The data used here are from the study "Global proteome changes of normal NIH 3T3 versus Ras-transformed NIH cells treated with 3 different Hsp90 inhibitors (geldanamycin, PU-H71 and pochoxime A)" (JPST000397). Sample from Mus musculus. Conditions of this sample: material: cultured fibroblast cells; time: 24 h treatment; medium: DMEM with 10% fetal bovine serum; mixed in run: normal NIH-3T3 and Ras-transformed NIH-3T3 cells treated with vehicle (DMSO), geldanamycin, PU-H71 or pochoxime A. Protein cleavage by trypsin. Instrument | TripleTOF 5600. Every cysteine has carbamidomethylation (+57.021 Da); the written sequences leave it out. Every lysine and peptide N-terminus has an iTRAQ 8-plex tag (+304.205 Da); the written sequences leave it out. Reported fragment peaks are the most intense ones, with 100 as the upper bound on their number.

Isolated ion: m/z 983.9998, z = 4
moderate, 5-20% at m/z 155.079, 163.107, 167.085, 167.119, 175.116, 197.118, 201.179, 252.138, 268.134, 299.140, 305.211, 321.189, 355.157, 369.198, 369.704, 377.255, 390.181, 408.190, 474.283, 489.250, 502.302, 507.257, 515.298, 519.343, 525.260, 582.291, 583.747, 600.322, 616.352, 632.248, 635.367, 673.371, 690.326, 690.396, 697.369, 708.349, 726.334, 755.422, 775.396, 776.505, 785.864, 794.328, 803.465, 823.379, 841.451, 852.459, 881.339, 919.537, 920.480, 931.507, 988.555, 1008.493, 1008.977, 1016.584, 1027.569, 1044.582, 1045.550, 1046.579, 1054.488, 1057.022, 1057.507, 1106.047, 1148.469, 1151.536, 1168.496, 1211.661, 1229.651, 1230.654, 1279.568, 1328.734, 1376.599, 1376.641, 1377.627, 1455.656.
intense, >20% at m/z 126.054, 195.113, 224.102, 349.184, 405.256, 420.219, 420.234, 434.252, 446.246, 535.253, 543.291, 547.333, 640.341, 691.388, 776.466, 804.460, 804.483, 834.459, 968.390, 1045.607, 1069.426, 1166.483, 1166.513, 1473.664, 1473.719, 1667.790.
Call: ELSGLPSGPSVGSGPPPPPPGPPPPPIPTSSGSDDSASR
Certainty: very high, 99%
Mods: only the fixed ones
Formula: C165[13C]7H270N45[15N]O59
Share of listed intensity explained: 50%
Bonds covered: 22 of 38
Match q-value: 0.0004
From protein: Adenylyl cyclase-associated protein (Cap1, Q3U0U5)
Taxon: Mus musculus
Residues whose order the peaks leave open: S3-G4, P6-S7, G8-S10, G12-P17, P19-P22, G32-D34, S36-S38
Peak annotations:
155.079 int. GP
167.119 int. PP-CO
175.116 y1
195.113 int. PP
305.211 whole tag
349.184 int. GPPP
420.219 y4
434.252 b1
502.302 int. PPPPI
519.343 a2
525.260 int. PSGPSV
535.253 y5
543.291 int. PPPPPG
547.333 b2
583.747 y12^2+
616.352 b3-H2O
632.248 y6-H2O
673.371 b4-H2O
691.388 b4
785.864 y16^2+
794.328 y8
804.483 b5
881.339 y9
968.390 y10
988.555 b7
1008.493 y21^2+
1027.569 b8-H2O
1057.022 y22^2+
1069.426 y11
1148.469 y12-H2O
1166.483 y12
1211.661 b10-H2O
1229.651 b10
1279.568 y13
1328.734 b11
1376.641 y14
1455.656 y15-H2O
1473.664 y15
1667.790 y17